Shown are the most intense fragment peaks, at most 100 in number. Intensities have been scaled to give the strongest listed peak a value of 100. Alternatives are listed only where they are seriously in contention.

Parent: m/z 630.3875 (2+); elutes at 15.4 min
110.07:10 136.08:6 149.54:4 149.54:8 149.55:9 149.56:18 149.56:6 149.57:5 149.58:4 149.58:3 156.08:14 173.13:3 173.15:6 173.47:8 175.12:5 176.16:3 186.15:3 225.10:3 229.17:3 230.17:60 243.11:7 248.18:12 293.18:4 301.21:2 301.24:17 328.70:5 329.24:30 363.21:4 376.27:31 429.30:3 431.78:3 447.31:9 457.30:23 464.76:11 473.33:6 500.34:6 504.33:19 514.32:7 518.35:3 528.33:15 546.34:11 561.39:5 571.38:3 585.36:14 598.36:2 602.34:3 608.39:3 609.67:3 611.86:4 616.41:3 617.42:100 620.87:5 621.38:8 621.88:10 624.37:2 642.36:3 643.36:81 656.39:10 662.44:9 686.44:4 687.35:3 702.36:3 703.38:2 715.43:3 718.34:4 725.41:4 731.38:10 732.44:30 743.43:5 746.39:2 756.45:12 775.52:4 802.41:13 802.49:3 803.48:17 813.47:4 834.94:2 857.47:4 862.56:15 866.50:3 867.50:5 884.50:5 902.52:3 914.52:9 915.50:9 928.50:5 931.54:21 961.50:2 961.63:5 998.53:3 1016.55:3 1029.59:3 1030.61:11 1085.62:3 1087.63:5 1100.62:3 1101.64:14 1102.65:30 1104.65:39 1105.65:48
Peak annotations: y1 at 376.27 | y2 at 447.31 | y3 at 504.33 | y4 at 617.42 | y5 at 732.44 | y6 at 803.48 | y7 at 931.54 | b1 at 329.24 | b2 at 457.30 | b3 at 528.33 | b4 at 643.36 | b5 at 756.45 | b6 at 813.47 | b7 at 884.50 | y7-NH3 at 914.52 | b7-H2O at 866.50 | a1 at 301.24 | a2 at 429.30 | a3 at 500.34 | prec-H2O^2 at 621.38 | prec-NH3^2 at 621.88 | cleaved tag at 230.17
Call: [+229.1629]-VQAN[+0.9840]LGAK[+229.1629]
Confidence: 0.99
PTMs: a TMT 6/10/11-plex tag on the N-terminus, deamidation on N4 and a TMT 6/10/11-plex tag on K8
Formula: C50[13C]8H100N12[15N]2O16
Calculated monoisotopic mass: 1258.7651 Da
Mass error: -3.7 ppm
Intensity explained: 49%
Bonds covered: 7 of 7
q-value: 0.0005
Source protein: methylmalonate-semialdehyde dehydrogenase (CoA acylating) (CTHT_0053600, G0SBH5)
Order not shown by the fragments: none

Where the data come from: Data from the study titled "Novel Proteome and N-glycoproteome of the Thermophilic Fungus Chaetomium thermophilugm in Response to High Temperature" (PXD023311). Taxonomy: Thermochaetoides thermophila. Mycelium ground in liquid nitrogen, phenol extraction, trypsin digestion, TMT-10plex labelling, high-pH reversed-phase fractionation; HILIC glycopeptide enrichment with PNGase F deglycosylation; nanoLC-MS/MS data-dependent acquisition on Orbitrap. The sample: strain: CGMCC 3.17990; material: mycelium; medium: CCM medium; time: 3 days growth; temperature: 30, 50 and 55 °C mixed in one TMT set; fraction: 4. The peptides result from digestion with trypsin. Run on Q Exactive Plus, fragmented with HCD.